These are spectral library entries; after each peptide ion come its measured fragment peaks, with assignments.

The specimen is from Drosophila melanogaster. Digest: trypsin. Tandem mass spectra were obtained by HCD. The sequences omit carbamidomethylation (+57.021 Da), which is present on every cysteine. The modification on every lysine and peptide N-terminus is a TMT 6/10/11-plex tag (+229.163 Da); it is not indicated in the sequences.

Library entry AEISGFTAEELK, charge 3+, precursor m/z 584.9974
MZ 110.072 i 3
MZ 120.081 i 100 ion immonium F
MZ 136.076 i 4
MZ 145.097 i 11 ion int. TA-CO
MZ 155.082 i 4 ion int. TA-H2O
MZ 158.093 i 2
MZ 173.092 i 16 ion int. TA
MZ 173.150 i 3
MZ 175.119 i 6
MZ 177.103 i 7
MZ 186.092 i 3
MZ 197.129 i 5
MZ 201.087 i 12 ion int. AE
MZ 213.088 i 2
MZ 215.139 i 3
MZ 230.171 i 27 ion cleaved tag
MZ 231.099 i 3 ion int. EE-CO
MZ 231.113 i 11 ion int. FT-H2O
MZ 241.083 i 5 ion int. EE-H2O
MZ 249.124 i 4 ion int. FT
MZ 259.093 i 5 ion int. EE
MZ 273.213 i 3 ion a1
MZ 288.135 i 12 ion int. GFT-H2O
MZ 301.208 i 7 ion b1
MZ 302.135 i 2 ion int. TAE
MZ 306.145 i 2 ion int. GFT
MZ 306.682 i 8
MZ 330.130 i 2 ion int. AEE
MZ 335.193 i 5
MZ 375.167 i 3
MZ 375.274 i 2
MZ 376.277 i 77 ion y1
MZ 402.256 i 6 ion a2
MZ 430.251 i 39 ion b2
MZ 445.254 i 4
MZ 450.247 i 2
MZ 459.251 i 7
MZ 468.256 i 8
MZ 480.772 i 8
MZ 489.361 i 51 ion y2
MZ 515.340 i 8 ion a3
MZ 533.268 i 2
MZ 543.335 i 26 ion b3
MZ 600.393 i 8 ion y3-H2O
MZ 602.375 i 3 ion a4
MZ 612.357 i 5 ion b4-H2O
MZ 618.404 i 29 ion y3
MZ 630.368 i 34 ion b4
MZ 631.326 i 2
MZ 659.395 i 5 ion a5
MZ 669.378 i 13 ion b5-H2O
MZ 687.389 i 86 ion b5
MZ 729.436 i 9 ion y4-H2O
MZ 747.447 i 23 ion y4
MZ 806.463 i 24 ion a6
MZ 818.485 i 10 ion y5
MZ 834.458 i 30 ion b6
MZ 891.473 i 4
MZ 907.510 i 3 ion a7
MZ 917.495 i 20 ion b7-H2O
MZ 919.531 i 3 ion y6
MZ 935.506 i 11 ion b7
MZ 1006.542 i 3 ion b8
MZ 1135.589 i 3 ion b9
Posterior probability: 0.99

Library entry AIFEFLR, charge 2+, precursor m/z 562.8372
MZ 110.072 i 18
MZ 112.087 i 18 ion immonium R-NH3
MZ 115.087 i 10
MZ 116.071 i 11
MZ 120.081 i 100 ion immonium F
MZ 136.076 i 14
MZ 142.646 i 5
MZ 143.878 i 6
MZ 147.113 i 8
MZ 155.998 i 6
MZ 156.114 i 9
MZ 158.093 i 23 ion y1-NH3
MZ 173.150 i 6
MZ 175.119 i 76 ion y1
MZ 179.964 i 6
MZ 192.772 i 6
MZ 192.982 i 5
MZ 199.108 i 6
MZ 201.124 i 6
MZ 227.858 i 29
MZ 229.321 i 6
MZ 230.170 i 38 ion cleaved tag
MZ 233.166 i 11
MZ 249.123 i 7 ion int. FE-CO
MZ 271.177 i 10 ion y2-NH3
MZ 273.213 i 16 ion a1
MZ 277.119 i 12 ion int. FE
MZ 288.204 i 11 ion y2
MZ 301.208 i 25 ion b1
MZ 376.276 i 9
MZ 385.321 i 7
MZ 386.297 i 12 ion a2
MZ 390.203 i 10 ion int. IFE
MZ 399.263 i 6
MZ 399.765 i 7
MZ 401.555 i 6
MZ 414.293 i 35 ion b2
MZ 418.246 i 11 ion y3-NH3
MZ 421.882 i 7
MZ 435.272 i 15 ion y3
MZ 447.314 i 7
MZ 490.423 i 6
MZ 515.341 i 10
MZ 586.377 i 11
MZ 658.401 i 13
MZ 662.410 i 15 ion a4
MZ 690.404 i 67 ion b4
MZ 704.379 i 6
MZ 711.383 i 11 ion y5
MZ 739.939 i 7
MZ 809.479 i 15 ion a5
MZ 824.468 i 16 ion y6
MZ 837.474 i 18 ion b5
MZ 895.508 i 7
MZ 966.543 i 62
MZ 969.551 i 20
MZ 970.548 i 29
MZ 1163.830 i 6
Posterior probability: 0.95

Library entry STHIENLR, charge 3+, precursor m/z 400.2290
MZ 110.072 i 100 ion immonium H
MZ 111.056 i 14
MZ 112.087 i 4 ion immonium R-NH3
MZ 113.071 i 1
MZ 115.087 i 3
MZ 116.071 i 4
MZ 136.076 i 3
MZ 156.113 i 3
MZ 158.093 i 9 ion y1-NH3
MZ 173.150 i 2
MZ 175.119 i 23 ion y1
MZ 200.132 i 2
MZ 200.140 i 6 ion int. NL-CO
MZ 211.119 i 2
MZ 215.139 i 3 ion int. IE-CO
MZ 223.156 i 2
MZ 226.083 i 4 ion int. EN-H2O
MZ 228.135 i 3 ion int. NL
MZ 230.170 i 12 ion cleaved tag
MZ 242.148 i 6
MZ 243.134 i 4 ion int. IE
MZ 244.093 i 7 ion int. EN
MZ 255.156 i 2
MZ 256.146 i 2
MZ 264.161 i 29
MZ 271.177 i 7 ion y2-NH3
MZ 278.159 i 7 ion b3++
MZ 287.192 i 2
MZ 288.204 i 4 ion y2
MZ 289.208 i 5 ion a1
MZ 294.145 i 3
MZ 299.192 i 2
MZ 301.208 i 2
MZ 311.172 i 2
MZ 317.203 i 21 ion b1
MZ 320.703 i 1
MZ 334.701 i 1 ion b4++
MZ 339.167 i 2 ion int. IEN-H2O
MZ 346.229 i 2
MZ 357.178 i 4 ion int. IEN
MZ 368.194 i 2
MZ 372.245 i 2
MZ 374.224 i 10
MZ 374.260 i 2
MZ 376.277 i 1
MZ 385.220 i 6 ion y3-NH3
MZ 390.256 i 17 ion a2
MZ 391.221 i 2 ion y6++
MZ 402.247 i 13 ion y3
MZ 417.267 i 5
MZ 418.251 i 42 ion b2
MZ 483.289 i 2
MZ 497.237 i 1
MZ 509.305 i 1
MZ 511.284 i 4
MZ 513.279 i 8 ion y4-H2O
MZ 514.261 i 3 ion y4-NH3
MZ 527.315 i 16 ion a3
MZ 531.290 i 37 ion y4
MZ 537.300 i 3 ion b3-H2O
MZ 541.275 i 2
MZ 555.310 i 19 ion b3
MZ 644.374 i 22 ion y5
MZ 781.434 i 2 ion y6
Posterior probability: 0.99